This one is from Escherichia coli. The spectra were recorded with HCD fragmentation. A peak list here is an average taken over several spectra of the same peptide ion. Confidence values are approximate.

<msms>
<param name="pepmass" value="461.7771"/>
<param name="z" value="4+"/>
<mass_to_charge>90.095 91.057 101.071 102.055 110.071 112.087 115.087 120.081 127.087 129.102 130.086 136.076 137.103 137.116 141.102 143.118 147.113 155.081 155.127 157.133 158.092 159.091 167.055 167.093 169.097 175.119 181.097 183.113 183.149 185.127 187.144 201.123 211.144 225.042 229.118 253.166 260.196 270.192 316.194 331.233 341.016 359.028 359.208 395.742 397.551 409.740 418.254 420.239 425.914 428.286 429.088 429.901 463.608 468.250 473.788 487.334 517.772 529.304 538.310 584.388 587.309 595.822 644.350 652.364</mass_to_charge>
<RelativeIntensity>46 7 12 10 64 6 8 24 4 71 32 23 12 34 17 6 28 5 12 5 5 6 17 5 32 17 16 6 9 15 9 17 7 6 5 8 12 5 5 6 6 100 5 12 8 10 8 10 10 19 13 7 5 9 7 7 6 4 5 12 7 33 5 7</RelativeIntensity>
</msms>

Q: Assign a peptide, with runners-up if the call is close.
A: RLRPGTHKEDILPALK, 99%

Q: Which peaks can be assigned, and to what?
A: 129.102 y1-H2O, 110.071 immonium H, 595.822 b10^2+, 130.086 y1-NH3, 147.113 y1, 428.286 y4, 175.119 b4^3+, 260.196 y2, 409.740 b7^2+, 102.055 immonium E, 397.551 b10^3+, 253.166 b2-NH3, 587.309 b10-NH3^2+, 473.788 b8^2+, 652.364 b11^2+, 331.233 y3, 112.087 immonium R-NH3, 538.310 b9^2+, 359.208 b9^3+, 270.192 b2, 316.194 b8^3+, 529.304 b9-H2O^2+, 127.087 b2-NH3^2+

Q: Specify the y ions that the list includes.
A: y1, y2, y3 and y4.